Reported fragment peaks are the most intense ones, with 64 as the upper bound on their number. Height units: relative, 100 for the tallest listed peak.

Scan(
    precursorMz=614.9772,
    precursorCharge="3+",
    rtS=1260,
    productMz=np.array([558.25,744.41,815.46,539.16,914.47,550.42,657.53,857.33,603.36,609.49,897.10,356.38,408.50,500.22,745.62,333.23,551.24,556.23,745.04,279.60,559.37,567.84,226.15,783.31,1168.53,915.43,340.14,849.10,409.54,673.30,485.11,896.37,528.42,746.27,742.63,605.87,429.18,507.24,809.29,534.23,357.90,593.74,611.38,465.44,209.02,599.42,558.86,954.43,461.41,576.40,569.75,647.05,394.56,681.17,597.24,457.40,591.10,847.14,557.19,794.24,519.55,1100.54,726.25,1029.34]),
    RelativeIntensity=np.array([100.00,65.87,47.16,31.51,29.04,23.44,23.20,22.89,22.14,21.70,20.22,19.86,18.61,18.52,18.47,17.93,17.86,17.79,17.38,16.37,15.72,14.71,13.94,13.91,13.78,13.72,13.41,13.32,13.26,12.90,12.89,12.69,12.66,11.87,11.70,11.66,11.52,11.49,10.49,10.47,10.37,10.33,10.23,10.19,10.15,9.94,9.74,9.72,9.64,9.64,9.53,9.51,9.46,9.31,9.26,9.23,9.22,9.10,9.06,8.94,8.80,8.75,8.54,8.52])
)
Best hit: KQVEAGEDGNASVPKGEK
Reliability: 0.99
PTMs: none; Chemical formula: C76H127N23O30; Theoretical neutral mass: 1841.9119 Da; Mass error: -1.2 ppm; From protein: Ras-related protein RABA1b (RABA1B, Q39222); Position in protein: 181-198; Species: Arabidopsis thaliana; Order taken from the database: K1-Q2, E4-A5, G6-D8, G16-K18
Interpreted peaks: y3 = 333.23; b3 = 356.38; b8²⁺ = 429.18; y4 = 461.41; y9²⁺ = 465.44; b5-NH3 = 539.16; b11²⁺ = 550.42; b5 = 556.23; y5 = 558.25; b12²⁺ = 593.74; y6 = 657.53; y7 = 744.41; y16²⁺ = 794.24; y8 = 815.46; b17²⁺ or y17-H2O²⁺ = 849.10; b8 = 857.33; b9 = 914.47; b9+i = 915.43

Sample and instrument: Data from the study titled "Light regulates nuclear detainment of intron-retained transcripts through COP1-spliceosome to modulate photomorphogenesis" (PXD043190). The origin of the sample is Arabidopsis thaliana. Immunoprecipitation of tagged DCS proteins, on-bead Lys-C/trypsin digestion, StageTip cleanup; Easy-nLC 1200 with a 35 cm C18 column, 75 min gradient; Orbitrap Eclipse DDA with HCD fragmentation and ion-trap MS2. The sample: genotype: DCS5 overexpression (YFP tag); treatment: immunoprecipitation bait DCS5 (YFP tag). Protease for the digest: trypsin. Fragmentation | HCD. Fragments were measured at unit resolution, so match them within 0.5 m/z.